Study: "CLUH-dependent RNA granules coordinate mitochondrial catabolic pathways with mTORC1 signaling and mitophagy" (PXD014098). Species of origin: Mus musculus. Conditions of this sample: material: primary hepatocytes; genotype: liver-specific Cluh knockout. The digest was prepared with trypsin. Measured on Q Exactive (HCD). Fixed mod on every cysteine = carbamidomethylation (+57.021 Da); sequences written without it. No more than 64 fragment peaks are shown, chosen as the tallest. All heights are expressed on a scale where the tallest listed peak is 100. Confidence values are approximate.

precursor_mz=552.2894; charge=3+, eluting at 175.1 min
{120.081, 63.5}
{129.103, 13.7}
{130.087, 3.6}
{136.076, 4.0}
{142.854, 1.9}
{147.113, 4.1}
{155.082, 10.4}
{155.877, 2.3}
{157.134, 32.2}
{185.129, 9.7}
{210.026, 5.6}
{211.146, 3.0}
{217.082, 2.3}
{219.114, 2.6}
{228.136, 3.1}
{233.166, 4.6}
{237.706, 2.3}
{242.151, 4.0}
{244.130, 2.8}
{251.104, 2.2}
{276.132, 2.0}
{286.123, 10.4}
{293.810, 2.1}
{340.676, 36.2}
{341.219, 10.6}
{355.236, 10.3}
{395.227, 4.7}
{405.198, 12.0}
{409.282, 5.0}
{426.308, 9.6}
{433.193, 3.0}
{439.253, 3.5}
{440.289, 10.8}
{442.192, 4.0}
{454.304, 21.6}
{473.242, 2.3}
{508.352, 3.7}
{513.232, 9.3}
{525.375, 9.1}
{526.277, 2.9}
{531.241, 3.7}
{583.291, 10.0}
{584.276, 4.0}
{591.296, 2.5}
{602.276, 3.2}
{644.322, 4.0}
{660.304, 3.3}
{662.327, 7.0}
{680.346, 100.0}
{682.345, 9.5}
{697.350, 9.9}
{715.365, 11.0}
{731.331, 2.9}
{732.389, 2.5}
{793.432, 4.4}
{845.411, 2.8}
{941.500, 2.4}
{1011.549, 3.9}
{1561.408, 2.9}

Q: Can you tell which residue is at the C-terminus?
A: Lysine (K).

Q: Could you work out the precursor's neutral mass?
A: M = (m/z − 1.00728) × 3 = 1653.846 Da.

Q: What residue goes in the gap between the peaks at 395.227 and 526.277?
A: Between the peaks lies a gap of 131.050, matching methionine (M), for which the residue mass is 131.040.

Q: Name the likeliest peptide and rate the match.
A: AISESGVAFIPGMFTK, 99%

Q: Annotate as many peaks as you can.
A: 120.081 imm(F) | 129.103 y1-H2O | 130.087 y1-NH3 | 147.113 y1 | 155.082 internal PG | 157.134 a2 | 185.129 b2 | 211.146 internal IP | 217.082 internal SE | 219.114 internal AF | 228.136 internal GVA | 244.130 internal SGV | 286.123 internal PGM | 340.676 y6 2+ | 395.227 y3 | 433.193 internal PGMF | 526.277 y4 | 583.291 y5 | 644.322 b7 | 662.327 y6-H2O | 680.346 y6 | 697.350 b8-H2O | 715.365 b8 | 793.432 y7

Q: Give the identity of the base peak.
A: m/z 680.346 is y6: the last 6 residues (PGMFTK), charge 1+.

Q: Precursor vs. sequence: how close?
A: theoretical_mz=552.2885; error=+1.7 ppm.

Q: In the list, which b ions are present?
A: b2, b7 and b8.

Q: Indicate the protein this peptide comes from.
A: Carboxylesterase 1F (Ces1f, Q91WU0), residues 243 to 258.